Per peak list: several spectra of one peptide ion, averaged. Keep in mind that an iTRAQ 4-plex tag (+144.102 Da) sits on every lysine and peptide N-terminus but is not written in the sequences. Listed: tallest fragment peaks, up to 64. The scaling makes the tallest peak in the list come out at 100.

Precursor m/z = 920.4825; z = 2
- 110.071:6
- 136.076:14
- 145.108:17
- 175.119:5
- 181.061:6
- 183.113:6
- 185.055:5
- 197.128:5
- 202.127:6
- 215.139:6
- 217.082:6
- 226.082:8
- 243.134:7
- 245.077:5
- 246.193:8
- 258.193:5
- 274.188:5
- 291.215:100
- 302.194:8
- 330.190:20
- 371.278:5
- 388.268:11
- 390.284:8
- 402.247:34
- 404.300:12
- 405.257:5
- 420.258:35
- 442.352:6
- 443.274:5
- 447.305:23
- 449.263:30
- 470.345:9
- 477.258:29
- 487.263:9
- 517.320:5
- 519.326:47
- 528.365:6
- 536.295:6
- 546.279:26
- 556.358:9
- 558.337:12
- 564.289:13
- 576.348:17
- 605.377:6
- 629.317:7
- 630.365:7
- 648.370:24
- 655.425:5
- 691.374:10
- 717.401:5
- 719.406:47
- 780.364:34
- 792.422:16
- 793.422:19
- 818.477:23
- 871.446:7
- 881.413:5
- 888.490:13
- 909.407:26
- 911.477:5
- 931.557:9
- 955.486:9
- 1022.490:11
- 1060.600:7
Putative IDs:
- GQFSTDELVAEVEK, 99%
Monoisotopic mass: 1838.9505 Da; Explained intensity: 66%
Peak assignments: whole tag = 145.108 | EL-CO internal = 215.139 | TD internal = 217.082 | EL internal = 243.134 | DE internal = 245.077 | y1-NH3 = 274.188 | y1 = 291.215 | a2 = 302.194 | b2 = 330.190 | y2-H2O = 402.247 | y2 = 420.258 | a3 = 449.263 | b3 = 477.258 | y3 = 519.326 | a4 = 536.295 | b4-H2O = 546.279 | b4 = 564.289 | y4-H2O = 630.365 | y4 = 648.370 | y5 = 719.406 | b6 = 780.364 | y6 = 818.477 | a7 = 881.413 | b7 = 909.407 | p-H2O++ = 911.477 | y7 = 931.557 | b8 = 1022.490 | y8 = 1060.600

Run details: The sample was taken from Plasmodium falciparum. Fragmentation by HCD.